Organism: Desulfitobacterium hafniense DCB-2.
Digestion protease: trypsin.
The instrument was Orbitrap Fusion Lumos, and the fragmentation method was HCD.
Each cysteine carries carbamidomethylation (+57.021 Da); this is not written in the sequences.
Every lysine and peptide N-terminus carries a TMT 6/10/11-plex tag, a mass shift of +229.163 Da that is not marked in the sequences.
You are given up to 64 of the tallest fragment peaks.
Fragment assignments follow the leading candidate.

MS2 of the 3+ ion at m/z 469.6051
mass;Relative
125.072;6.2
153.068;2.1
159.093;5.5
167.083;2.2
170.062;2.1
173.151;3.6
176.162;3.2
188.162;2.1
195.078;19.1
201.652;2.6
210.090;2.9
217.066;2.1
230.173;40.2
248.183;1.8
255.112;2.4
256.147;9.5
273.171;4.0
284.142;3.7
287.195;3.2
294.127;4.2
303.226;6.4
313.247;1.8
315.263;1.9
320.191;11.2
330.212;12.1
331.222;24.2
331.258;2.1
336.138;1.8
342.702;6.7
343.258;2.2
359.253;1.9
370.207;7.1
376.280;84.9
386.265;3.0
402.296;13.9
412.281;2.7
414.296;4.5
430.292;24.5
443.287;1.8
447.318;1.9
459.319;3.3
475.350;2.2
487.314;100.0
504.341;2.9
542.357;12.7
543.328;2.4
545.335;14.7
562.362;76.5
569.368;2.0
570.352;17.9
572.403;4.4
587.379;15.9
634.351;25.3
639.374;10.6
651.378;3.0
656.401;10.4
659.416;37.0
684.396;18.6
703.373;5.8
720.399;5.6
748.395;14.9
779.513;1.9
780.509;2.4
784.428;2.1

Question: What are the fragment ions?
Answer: 159.093 imm(W), 230.173 cleaved tag, 256.147 int(PW-CO), 273.171 y2-NH3^2, 284.142 int(PW), 303.226 a1, 330.212 y3^2, 331.222 b1, 359.253 y1-NH3, 376.280 y1, 402.296 a2, 412.281 b2-H2O, 430.292 b2, 459.319 a3, 487.314 b3, 545.335 y2-NH3, 562.362 y2, 570.352 b4-CH4SO, 634.351 b4, 659.416 y3, 684.396 b5-CH4SO, 720.399 a5, 748.395 b5

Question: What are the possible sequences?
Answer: TVGM(ox)NPWK
Chance of being right: 99%

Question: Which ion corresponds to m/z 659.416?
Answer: mz=659.416; ion=y3; description=the last 3 residues (PWK), charge 1+